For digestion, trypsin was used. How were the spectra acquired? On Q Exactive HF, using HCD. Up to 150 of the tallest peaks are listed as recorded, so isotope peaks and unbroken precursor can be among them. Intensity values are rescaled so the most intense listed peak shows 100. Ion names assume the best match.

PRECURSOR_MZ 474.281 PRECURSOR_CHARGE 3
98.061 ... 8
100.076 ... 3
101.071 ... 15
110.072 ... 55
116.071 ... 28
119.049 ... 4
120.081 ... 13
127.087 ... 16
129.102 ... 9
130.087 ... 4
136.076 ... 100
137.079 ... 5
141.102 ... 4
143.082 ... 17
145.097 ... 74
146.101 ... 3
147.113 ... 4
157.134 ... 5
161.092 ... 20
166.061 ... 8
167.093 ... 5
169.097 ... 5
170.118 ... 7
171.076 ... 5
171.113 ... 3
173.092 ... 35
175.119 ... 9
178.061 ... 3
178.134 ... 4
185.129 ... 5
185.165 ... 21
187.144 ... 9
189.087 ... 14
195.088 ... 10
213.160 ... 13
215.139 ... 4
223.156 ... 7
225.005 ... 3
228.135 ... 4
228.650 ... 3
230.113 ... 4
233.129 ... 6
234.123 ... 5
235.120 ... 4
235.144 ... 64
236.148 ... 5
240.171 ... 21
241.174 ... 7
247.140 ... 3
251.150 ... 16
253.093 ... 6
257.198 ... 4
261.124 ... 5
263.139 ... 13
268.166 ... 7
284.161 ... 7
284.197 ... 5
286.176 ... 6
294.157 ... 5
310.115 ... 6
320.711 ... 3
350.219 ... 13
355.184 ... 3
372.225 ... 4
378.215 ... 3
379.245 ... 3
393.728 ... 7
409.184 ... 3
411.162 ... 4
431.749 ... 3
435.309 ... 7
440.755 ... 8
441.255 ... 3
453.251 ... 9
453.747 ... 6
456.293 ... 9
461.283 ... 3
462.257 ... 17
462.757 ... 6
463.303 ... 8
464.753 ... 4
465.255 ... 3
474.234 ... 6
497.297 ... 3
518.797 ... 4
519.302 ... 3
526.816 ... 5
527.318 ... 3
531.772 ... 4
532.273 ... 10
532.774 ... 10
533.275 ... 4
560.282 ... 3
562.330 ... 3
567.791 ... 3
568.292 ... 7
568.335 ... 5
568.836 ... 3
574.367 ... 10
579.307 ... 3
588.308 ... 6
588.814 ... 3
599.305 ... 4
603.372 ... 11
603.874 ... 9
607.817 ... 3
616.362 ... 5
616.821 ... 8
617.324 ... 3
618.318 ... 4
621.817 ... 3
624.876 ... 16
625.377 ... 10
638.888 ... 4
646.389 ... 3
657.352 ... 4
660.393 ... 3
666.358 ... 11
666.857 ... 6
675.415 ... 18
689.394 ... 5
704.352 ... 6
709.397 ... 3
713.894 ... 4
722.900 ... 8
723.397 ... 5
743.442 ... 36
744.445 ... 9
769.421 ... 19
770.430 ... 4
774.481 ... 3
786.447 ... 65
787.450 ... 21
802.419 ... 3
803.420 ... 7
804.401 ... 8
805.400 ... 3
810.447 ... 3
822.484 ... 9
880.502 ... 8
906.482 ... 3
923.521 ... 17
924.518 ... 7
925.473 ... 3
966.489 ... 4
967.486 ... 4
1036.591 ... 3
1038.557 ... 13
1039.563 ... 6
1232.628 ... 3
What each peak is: 175.119 [y1 +R] | 689.394 [y5] | 786.447 [y6 +P] | 393.728 [y6^2] | 462.257 [y7^2 +H] | 1036.591 [y8 +I] | 518.797 [y8^2] | 568.335 [y9^2 +V] | 624.876 [y10^2 +L] | 660.393 [y11^2 +A] | 173.092 [b2 +TA] | 286.176 [b3 +L] | 769.421 [y6-17] | 906.482 [y7-17] | 453.251 [y7-18^2] | 453.747 [y7-17^2] | 616.362 [y10-17^2] | 268.166 [b3-18] | 145.097 [a2] | 284.197 [int. ALV] | 350.219 [int. VIH] | 463.303 [int. LVIH] | 110.072 [imm H] | 146.101 [a2 13C] | 462.757 [y7^2 13C] | 519.302 [y8^2 13C] | 568.836 [y9^2 13C] | 625.377 [y10^2 13C] | 770.430 [y6-17 13C] | 787.450 [y6 13C]
Leading candidate: TALVIHPTLK(+43.01)ER
Match probability: 0.80
Competing matches: other (prob. 0.20)